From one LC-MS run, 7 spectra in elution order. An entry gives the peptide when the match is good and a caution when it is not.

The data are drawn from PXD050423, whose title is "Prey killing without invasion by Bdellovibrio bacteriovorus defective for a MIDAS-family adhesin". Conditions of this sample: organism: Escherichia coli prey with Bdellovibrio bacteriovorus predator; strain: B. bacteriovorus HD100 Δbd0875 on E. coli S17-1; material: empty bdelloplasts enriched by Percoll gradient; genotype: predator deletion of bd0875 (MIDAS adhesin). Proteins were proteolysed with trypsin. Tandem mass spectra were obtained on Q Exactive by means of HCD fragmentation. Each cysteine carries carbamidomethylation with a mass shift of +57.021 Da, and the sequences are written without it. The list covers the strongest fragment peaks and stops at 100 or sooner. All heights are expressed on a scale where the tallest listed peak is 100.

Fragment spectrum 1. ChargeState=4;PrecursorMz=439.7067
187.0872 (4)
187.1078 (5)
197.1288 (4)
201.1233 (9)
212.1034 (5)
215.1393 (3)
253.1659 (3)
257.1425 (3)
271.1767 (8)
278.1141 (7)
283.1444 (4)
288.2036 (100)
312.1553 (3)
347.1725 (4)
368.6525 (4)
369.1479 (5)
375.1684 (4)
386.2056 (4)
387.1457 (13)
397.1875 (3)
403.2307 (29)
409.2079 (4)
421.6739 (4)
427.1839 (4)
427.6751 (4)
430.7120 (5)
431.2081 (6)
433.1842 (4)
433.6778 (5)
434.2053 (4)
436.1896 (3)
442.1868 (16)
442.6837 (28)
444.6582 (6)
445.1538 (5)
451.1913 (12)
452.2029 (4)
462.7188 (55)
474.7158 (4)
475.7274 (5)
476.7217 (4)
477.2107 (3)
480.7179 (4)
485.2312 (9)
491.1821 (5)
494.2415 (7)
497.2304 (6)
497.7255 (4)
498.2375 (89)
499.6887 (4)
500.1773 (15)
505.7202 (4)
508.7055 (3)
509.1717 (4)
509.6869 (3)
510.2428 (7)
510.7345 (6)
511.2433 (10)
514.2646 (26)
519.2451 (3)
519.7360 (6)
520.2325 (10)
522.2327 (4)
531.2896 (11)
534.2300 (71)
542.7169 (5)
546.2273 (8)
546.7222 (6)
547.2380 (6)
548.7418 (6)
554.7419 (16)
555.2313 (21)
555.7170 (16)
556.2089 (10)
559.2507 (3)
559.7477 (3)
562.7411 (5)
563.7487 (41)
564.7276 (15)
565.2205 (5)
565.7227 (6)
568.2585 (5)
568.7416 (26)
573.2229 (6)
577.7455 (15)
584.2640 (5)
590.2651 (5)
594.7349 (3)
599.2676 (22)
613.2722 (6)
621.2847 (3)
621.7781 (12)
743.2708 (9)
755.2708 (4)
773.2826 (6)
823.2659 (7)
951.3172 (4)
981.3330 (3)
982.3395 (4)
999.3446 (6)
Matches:
#1 GGYFPVPPVDSAQDIR + a calcium ion in place of two protons (+37.947 Da) (site open) (confidence 0.90)
Precursor neutral mass: 1754.798 Da
Matched peaks: 288.2036 y2; 403.2307 y3; 531.2896 y4; 421.6739 y7^2; 519.7360 y9^2; 568.2585 y10^2; 278.1141 b3; 522.2327 b5; 271.1767 y2-NH3; 386.2056 y3-NH3; 514.2646 y4-NH3; 257.1425 y4-H2O^2; 559.2507 y10-H2O^2; 559.7477 y10-NH3^2; 494.2415 a5

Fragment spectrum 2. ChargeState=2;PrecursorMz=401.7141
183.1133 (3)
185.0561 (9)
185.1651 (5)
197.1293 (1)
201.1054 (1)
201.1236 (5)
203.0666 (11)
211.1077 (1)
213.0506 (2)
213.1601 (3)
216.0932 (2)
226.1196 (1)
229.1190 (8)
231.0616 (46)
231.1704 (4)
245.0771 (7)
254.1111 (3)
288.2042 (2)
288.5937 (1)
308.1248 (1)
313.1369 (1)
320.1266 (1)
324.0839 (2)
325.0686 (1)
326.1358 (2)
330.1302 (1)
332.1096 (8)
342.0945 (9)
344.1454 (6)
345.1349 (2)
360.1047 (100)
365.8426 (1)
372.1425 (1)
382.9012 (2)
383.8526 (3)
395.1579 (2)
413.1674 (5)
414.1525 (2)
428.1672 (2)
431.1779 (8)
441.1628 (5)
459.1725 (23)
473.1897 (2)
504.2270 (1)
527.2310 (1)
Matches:
#1 DDEVIVL (confidence 0.75)
Precursor neutral mass: 801.414 Da
Matched peaks: 231.1704 y2; 231.0616 b2; 360.1047 b3; 459.1725 b4; 213.1601 y2-H2O; 213.0506 b2-H2O; 342.0945 b3-H2O; 441.1628 b4-H2O; 203.0666 a2; 332.1096 a3; 431.1779 a4; 201.1236 internal-EV-CO; 211.1077 internal-EV-H2O; 229.1190 internal-EV; 245.0771 internal-DE; 326.1358 internal-DEV-H2O; 344.1454 internal-DEV

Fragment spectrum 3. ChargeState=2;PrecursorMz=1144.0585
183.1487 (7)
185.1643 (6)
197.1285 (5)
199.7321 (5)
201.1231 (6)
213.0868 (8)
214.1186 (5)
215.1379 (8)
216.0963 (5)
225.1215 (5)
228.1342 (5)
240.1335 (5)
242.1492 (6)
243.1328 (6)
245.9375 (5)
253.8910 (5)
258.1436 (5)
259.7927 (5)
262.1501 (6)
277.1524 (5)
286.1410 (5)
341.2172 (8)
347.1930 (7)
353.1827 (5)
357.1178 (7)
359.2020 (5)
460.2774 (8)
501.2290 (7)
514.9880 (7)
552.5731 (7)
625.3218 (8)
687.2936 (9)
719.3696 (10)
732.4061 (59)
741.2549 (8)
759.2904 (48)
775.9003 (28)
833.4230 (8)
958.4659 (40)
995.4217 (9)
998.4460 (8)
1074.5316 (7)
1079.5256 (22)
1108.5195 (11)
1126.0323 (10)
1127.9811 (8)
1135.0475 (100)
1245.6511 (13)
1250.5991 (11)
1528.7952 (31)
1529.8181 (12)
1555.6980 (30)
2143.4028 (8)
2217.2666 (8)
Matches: unknown
Precursor neutral mass: 2286.102 Da

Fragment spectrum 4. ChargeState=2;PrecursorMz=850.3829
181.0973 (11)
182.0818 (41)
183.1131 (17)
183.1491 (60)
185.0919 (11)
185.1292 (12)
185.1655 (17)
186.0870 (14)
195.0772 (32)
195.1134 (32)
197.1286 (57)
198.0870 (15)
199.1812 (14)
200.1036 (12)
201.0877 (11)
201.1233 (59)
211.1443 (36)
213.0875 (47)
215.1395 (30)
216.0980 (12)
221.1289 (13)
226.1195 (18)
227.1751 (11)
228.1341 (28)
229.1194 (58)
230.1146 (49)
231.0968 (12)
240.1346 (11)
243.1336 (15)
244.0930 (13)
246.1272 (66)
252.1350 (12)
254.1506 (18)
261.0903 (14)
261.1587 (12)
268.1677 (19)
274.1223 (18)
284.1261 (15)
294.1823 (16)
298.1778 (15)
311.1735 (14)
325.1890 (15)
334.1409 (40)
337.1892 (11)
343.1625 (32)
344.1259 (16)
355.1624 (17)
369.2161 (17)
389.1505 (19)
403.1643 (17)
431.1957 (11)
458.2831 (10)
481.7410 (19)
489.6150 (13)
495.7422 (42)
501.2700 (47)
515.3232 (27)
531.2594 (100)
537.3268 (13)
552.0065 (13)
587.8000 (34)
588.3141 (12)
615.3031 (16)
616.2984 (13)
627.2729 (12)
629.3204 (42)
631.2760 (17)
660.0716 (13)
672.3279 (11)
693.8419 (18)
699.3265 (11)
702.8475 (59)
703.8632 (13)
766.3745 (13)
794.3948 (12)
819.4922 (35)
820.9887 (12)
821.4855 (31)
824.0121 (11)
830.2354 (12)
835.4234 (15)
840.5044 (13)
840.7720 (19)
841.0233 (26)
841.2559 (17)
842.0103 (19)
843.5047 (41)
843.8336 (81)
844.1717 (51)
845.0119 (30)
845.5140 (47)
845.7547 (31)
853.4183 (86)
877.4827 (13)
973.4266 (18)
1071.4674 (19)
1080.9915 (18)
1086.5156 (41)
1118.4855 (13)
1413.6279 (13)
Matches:
#1 VECLELDNLMETAY (confidence 0.75)
Precursor neutral mass: 1698.751 Da
Matched peaks: 182.0818 y1; 229.1194 b2; 389.1505 b3; 631.2760 b5; 973.4266 b8; 1086.5156 b9; 201.1233 a2

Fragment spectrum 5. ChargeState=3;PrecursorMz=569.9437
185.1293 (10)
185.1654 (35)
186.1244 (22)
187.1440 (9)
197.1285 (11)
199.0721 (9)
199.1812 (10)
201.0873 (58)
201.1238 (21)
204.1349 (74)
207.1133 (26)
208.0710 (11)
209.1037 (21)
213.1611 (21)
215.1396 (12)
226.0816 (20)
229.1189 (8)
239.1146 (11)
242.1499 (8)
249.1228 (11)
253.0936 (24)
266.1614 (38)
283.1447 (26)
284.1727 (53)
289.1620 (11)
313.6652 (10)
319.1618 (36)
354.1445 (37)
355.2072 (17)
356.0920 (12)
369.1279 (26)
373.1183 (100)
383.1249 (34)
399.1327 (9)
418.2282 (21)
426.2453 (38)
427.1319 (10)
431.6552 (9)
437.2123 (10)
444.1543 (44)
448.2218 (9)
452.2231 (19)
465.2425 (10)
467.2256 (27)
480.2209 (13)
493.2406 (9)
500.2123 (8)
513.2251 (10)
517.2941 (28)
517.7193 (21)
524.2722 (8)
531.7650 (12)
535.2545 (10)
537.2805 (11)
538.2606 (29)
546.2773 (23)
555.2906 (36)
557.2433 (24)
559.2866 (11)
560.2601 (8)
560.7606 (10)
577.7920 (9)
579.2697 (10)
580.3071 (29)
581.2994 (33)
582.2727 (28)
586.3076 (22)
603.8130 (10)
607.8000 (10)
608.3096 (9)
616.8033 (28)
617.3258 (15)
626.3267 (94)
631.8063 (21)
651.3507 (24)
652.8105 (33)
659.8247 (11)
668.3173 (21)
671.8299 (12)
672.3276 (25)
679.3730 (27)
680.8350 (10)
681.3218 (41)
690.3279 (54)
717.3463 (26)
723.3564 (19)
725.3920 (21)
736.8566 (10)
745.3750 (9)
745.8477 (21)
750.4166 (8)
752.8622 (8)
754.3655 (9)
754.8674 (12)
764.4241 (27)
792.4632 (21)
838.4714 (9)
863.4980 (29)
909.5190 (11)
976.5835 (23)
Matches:
#1 AEFYSEVLTIVVDGK + a calcium ion in place of two protons (+37.947 Da) (site open) (confidence 0.40)
Precursor neutral mass: 1706.809 Da
Matched peaks: 204.1349 y2; 319.1618 y3; 418.2282 y4; 517.2941 y5; 680.8350 y12^2; 754.3655 y13^2; 201.0873 b2; 186.1244 y2-H2O; 671.8299 y12-H2O^2; 672.3276 y12-NH3^2; 745.3750 y13-H2O^2; 745.8477 y13-NH3^2; 754.8674 y13^2 13C

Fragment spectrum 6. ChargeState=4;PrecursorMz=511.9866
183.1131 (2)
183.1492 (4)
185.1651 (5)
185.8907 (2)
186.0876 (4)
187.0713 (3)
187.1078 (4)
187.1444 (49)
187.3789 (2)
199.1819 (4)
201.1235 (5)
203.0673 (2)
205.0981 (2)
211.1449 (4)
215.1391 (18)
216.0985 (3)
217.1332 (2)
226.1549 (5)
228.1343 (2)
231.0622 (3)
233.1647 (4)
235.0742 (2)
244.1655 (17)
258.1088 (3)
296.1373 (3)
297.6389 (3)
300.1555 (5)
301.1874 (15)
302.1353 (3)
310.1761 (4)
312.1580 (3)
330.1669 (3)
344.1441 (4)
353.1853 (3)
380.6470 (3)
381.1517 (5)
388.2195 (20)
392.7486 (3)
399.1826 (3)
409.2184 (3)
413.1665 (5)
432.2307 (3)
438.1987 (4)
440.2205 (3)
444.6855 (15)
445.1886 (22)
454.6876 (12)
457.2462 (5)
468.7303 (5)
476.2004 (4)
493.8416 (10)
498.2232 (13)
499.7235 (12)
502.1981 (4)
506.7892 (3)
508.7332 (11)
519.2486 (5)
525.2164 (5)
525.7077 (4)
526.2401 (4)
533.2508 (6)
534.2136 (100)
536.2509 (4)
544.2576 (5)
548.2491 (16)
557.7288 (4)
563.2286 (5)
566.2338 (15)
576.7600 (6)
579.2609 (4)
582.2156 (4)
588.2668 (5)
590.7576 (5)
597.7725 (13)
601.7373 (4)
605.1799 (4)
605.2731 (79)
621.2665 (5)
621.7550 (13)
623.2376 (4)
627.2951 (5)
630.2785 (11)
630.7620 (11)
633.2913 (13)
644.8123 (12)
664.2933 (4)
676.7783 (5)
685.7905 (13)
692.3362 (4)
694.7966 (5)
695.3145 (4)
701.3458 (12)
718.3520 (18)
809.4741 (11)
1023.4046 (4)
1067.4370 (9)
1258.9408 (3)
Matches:
#1 TLDDVIEGADIFLGCSGPK, carrying a calcium ion in place of two protons (+37.947 Da) at an undetermined site (confidence 0.90)
Precursor neutral mass: 2043.917 Da
Matched peaks: 244.1655 y2; 301.1874 y3; 388.2195 y4; 548.2491 y5; 605.2731 y6; 718.3520 y7; 630.2785 y12^2; 694.7966 y13^2; 215.1391 b2; 330.1669 b3; 445.1886 b4; 544.2576 b5; 226.1549 y2-H2O; 557.7288 y10-NH3^2; 621.2665 y12-H2O^2; 621.7550 y12-NH3^2; 685.7905 y13-H2O^2; 312.1580 b3-H2O; 187.1444 a2; 187.0713 internal-EG; 203.0673 internal-DD-CO; 231.0622 internal-DD; 258.1088 internal-EGA; 300.1555 internal-IEG; 344.1441 internal-LDD

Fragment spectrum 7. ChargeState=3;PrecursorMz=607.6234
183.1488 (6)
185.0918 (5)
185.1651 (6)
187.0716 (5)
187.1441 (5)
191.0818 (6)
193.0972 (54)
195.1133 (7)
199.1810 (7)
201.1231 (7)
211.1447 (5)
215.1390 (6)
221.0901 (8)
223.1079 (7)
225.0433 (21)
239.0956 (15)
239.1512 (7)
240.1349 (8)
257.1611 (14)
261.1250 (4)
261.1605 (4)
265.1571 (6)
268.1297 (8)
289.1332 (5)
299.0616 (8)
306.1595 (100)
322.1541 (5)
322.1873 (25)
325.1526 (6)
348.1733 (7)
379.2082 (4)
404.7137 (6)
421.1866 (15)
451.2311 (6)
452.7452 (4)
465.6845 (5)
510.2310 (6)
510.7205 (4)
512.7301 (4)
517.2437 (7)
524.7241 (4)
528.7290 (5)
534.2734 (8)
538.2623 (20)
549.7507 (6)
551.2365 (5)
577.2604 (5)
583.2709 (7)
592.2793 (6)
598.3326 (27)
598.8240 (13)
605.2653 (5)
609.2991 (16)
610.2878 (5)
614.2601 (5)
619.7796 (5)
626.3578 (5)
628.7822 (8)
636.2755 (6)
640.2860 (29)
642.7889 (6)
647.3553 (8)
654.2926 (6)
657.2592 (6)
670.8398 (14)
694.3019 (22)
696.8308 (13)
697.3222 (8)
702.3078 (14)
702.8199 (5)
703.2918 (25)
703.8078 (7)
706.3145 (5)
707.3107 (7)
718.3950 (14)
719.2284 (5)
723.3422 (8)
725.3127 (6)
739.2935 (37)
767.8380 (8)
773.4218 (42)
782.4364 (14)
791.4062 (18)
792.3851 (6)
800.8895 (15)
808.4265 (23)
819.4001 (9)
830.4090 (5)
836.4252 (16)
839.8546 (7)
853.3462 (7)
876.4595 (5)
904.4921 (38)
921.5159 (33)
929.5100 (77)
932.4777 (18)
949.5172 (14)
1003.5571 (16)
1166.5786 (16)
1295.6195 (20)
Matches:
#1 GYEMSELLSAALLDMR with a sodium ion in place of a proton (+21.982 Da); the site is not settled (confidence 0.90)
Precursor neutral mass: 1819.848 Da
Matched peaks: 306.1595 y2; 421.1866 y3; 534.2734 y4; 647.3553 y5; 718.3950 y6; 876.4595 y8; 670.8398 y12^2; 800.8895 y14^2; 221.0901 b2; 719.2284 b6; 289.1332 y2-NH3; 517.2437 y4-NH3; 792.3851 y14-NH3^2; 193.0972 a2